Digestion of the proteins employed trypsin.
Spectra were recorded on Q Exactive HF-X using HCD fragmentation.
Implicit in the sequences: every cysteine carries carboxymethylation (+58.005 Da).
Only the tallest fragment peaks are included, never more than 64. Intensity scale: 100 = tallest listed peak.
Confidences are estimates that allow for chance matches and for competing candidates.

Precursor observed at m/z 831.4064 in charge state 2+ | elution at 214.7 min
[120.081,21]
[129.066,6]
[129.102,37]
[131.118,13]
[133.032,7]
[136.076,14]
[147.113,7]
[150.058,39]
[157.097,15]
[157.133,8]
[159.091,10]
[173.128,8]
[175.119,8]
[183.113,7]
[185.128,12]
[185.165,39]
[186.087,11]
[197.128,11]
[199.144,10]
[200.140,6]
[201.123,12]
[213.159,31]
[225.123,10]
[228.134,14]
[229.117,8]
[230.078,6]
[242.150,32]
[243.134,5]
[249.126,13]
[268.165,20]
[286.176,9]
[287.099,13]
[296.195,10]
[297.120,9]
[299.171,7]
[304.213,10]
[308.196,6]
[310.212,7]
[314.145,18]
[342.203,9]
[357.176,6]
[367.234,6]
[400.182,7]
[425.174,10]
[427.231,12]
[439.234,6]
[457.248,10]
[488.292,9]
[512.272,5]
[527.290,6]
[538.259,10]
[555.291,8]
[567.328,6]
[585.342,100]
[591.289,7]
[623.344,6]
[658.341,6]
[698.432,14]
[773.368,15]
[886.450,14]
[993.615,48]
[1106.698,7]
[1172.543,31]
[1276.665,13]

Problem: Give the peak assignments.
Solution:
150.058: y1
185.165: a2
213.159: b2
228.134: internal AGV
242.150: internal LAG
249.126: y2
287.099: internal GND
342.203: b3
357.176: internal QDL
400.182: internal DLGN
512.272: b5-H2O
658.341: b6
773.368: b7
886.450: b8
1172.543: b11

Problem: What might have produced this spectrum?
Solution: VIESTQDLGNDLAGVM (prob. 0.99)

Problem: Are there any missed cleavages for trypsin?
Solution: None present.

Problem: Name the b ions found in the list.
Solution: b2, b3, b6, b7, b8 and b11.